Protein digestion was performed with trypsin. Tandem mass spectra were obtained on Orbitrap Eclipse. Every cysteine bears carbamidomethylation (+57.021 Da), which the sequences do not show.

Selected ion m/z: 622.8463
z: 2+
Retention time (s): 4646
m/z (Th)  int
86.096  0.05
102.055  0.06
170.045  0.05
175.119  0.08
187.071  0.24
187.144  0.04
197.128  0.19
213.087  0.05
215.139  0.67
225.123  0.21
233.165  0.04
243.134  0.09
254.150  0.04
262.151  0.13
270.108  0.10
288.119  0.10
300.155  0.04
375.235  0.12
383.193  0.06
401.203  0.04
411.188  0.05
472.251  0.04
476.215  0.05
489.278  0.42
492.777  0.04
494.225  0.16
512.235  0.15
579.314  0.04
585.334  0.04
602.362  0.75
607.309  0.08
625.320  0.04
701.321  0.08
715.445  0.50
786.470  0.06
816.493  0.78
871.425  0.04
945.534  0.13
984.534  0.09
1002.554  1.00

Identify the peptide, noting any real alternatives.
ELGETLLNLSR
Chance of being right: 99%

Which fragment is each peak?
| m/z | ion |
|---|---|
| 175.119 | y1 |
| 262.151 | y2 |
| 375.235 | y3 |
| 489.278 | y4 |
| 602.362 | y5 |
| 715.445 | y6 |
| 816.493 | y7 |
| 945.534 | y8 |
| 1002.554 | y9 |
| 243.134 | b2 |
| 300.155 | b3 |
| 472.251 | y4-NH3 |
| 585.334 | y5-NH3 |
| 492.777 | y9-H2O(2+) |
| 225.123 | b2-H2O |
| 411.188 | b4-H2O |
| 512.235 | b5-H2O |
| 625.320 | b6-H2O |
| 102.055 | a1 |
| 215.139 | a2 |
| 187.071 | int(GE) |
| 270.108 | int(GET-H2O) |
| 288.119 | int(GET) |
| 401.203 | int(LGET) |
| 86.096 | imm. L/I |

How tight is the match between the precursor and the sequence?
The error is +0.7 ppm, given a calculated m/z of 622.8459.

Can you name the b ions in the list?
b2 and b3.

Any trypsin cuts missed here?
Count: 0.

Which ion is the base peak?
Assignment for m/z 1002.554: y9, i.e. the last 9 residues (GETLLNLSR), charge 1+.